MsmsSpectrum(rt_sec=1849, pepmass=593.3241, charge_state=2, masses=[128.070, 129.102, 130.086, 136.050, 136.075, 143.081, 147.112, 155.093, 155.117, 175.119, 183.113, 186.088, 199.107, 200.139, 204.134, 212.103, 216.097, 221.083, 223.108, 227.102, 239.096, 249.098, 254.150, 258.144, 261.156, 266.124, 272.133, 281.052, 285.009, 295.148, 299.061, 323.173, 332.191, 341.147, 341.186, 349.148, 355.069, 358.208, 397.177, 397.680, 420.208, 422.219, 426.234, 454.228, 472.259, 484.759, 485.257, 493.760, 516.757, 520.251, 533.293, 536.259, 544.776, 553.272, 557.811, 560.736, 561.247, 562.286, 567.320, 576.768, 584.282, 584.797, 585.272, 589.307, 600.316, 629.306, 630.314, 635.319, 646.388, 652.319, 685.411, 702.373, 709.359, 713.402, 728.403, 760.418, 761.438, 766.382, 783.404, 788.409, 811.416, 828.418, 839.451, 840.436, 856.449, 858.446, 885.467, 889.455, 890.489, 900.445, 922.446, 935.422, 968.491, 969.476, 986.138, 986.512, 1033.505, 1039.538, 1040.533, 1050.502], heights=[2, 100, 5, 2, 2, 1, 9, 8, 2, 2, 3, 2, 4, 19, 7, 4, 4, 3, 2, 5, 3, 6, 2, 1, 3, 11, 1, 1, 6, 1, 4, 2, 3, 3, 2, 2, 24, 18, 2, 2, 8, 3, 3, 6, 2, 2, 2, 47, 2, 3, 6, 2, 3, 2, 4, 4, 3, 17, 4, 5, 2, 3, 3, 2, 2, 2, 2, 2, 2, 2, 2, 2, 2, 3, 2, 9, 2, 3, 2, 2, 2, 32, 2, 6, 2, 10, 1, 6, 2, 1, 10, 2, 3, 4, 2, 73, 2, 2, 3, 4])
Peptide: AKPENIISEGK
Confidence: 0.99
Lower-ranked matches: n/a
Modified residues: none; Theoretical neutral mass: 1184.6401 Da; Precursor error: -5.4 ppm; Order not fixed by the main ion series: N5-I6, S8-E9
Peak labels: 129.102 y1-H2O | 130.086 y1-NH3 | 147.112 y1 | 183.113 b2-NH3 | 200.139 b2 | 204.134 y2 | 258.144 y5-H2O^2 | 341.147 int PEN | 420.208 y4 | 426.234 b4 | 454.228 int PENI | 484.759 y9-H2O^2 | 485.257 y9-H2O^2 isotope | 493.760 y9^2 | 533.293 y5 | 557.811 y10^2 | 760.418 y7 | 889.455 y8 | 986.512 y9 | 1039.538 b10 | 1040.533 b10 isotope

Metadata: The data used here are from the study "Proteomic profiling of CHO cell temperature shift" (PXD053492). Source species: Cricetulus griseus. The sample: strain: CHO-K1 (monoclonal antibody producing); material: cells; medium: SFM-II; treatment: temperature shift to 31 °C. Protein cleavage by trypsin. Fragmentation: HCD; instrument: Orbitrap Eclipse.